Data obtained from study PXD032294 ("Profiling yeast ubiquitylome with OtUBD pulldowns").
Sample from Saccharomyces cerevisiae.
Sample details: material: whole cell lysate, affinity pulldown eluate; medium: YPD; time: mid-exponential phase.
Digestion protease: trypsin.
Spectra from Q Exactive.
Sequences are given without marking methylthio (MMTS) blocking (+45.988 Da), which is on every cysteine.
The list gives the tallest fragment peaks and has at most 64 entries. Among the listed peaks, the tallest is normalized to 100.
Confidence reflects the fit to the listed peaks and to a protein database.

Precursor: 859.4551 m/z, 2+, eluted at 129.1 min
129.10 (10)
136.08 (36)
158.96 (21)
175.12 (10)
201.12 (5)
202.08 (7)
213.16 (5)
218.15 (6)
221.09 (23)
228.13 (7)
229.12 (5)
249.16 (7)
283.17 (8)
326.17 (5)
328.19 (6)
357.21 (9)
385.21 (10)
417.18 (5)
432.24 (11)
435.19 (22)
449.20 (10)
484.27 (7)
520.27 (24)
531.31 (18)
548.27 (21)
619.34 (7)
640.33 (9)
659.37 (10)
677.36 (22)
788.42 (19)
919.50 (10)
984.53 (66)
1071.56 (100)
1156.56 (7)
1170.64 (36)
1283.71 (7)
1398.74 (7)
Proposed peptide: YGVDLVSPVEGAVDVAK
Chance of being right: 99%
PTMs: none
Molecular formula: C77H124N18O26
Backbone bonds with an ion: 11 of 16
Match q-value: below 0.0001
Precursor neutral mass: 1716.896 Da
Order not fixed by the main ion series: Y1-G2, P8-V9, G11-A12, D14-V15, A16-K17
Annotation: 1071.56 y11; 984.53 y10; 136.08 imm. Y; 1170.64 y12; 520.27 a5; 221.09 b2; 435.19 b4; 548.27 b5; 788.42 y8; 531.31 y5; 432.24 y4; 129.10 y1-H2O; 659.37 y7; 385.21 internal GVDL; 1283.71 y13; 1398.74 y14; 228.13 internal GAV; 218.15 y2; 328.19 internal VDL; 201.12 y2-NH3; 213.16 internal LV; 417.18 b4-H2O; 326.17 internal PVE; 229.12 internal DL